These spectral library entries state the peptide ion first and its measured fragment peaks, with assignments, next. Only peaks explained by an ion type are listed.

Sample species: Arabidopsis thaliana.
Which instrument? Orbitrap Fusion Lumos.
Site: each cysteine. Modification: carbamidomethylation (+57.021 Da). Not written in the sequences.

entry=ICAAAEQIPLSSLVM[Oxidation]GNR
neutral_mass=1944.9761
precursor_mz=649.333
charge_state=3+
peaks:
• 289.163 / 24 = y2+
• 487.233 / 21 = b5+
• 493.218 / 21 = y4+
• 545.290 / 51 = y10++
• 592.286 / 29 = y5+
• 616.273 / 21 = b6+
• 744.334 / 63 = b7+
• 792.407 / 29 = y7+
• 815.441 / 24 = y8-CH4SO+
• 857.417 / 44 = b8+
• 879.437 / 64 = y8+
• 1025.574 / 51 = y10-CH4SO+
• 1089.574 / 100 = y10+
Match probability: 99%

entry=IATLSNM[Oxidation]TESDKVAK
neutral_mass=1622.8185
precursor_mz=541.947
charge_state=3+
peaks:
• 129.102 / 43 = y1-H2O+
• 147.113 / 31 = y1+
• 157.134 / 74 = a2+
• 185.129 / 70 = b2+
• 187.144 / 48 = int(TL-CO)
• 215.139 / 20 = int(TL)
• 218.150 / 26 = y2+
• 268.166 / 19 = b3-H2O+
• 286.176 / 15 = b3+
• 445.314 / 15 = y4+
• 569.774 / 18 = y10++
• 581.291 / 26 = y11-CH4SO++
• 613.291 / 100 = y11++
• 647.375 / 25 = y6+
• 669.833 / 42 = y12++
• 688.358 / 22 = y13-CH4SO++
• 720.356 / 78 = y13++
• 723.879 / 15 = y14-CH4SO++
• 746.870 / 31 = y14-H2O++
• 755.876 / 56 = y14++
• 776.416 / 20 = y7+
• 877.463 / 37 = y8+
• 1225.571 / 27 = y11+
Match probability: 99%